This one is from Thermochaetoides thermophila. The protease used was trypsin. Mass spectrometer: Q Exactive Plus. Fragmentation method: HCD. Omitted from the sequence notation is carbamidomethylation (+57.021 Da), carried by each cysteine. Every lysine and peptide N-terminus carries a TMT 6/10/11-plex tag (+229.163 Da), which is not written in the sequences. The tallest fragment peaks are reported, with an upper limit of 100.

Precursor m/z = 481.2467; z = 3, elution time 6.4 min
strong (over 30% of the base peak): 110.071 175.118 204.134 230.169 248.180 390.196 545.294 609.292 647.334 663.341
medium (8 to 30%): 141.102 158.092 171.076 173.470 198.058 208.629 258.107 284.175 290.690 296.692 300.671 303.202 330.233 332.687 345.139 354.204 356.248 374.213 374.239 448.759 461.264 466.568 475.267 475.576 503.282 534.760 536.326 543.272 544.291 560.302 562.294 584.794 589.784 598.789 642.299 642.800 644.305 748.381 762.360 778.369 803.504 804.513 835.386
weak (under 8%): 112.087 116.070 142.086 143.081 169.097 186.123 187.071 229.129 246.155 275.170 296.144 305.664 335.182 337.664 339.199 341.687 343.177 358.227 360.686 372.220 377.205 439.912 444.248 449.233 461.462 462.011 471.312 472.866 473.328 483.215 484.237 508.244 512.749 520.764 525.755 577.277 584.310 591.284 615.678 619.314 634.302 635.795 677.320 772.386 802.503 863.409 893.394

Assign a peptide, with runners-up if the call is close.
YRDDTSTQAR (0.99)

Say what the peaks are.
ion	m/z
y1	175.118
y2	246.155
y3	374.213
y5	562.294
y6	663.341
y7	778.369
y8	893.394
b2++	275.170
b3++	332.687
b4++	390.196
b6++	484.237
b7++	534.760
b8++	598.789
b9++	634.302
y1-NH3	158.092
y2-NH3	229.129
b3-NH3	647.334
b4-NH3	762.360
b5-NH3	863.409
b7-H2O++	525.755
b8-H2O++	589.784
imm(R-NH3)	112.087
cleaved tag	230.169

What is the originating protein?
threonine--tRNA ligase (CTHT_0048800, G0SB41, Chaetomium thermophilum), residues 737 to 746.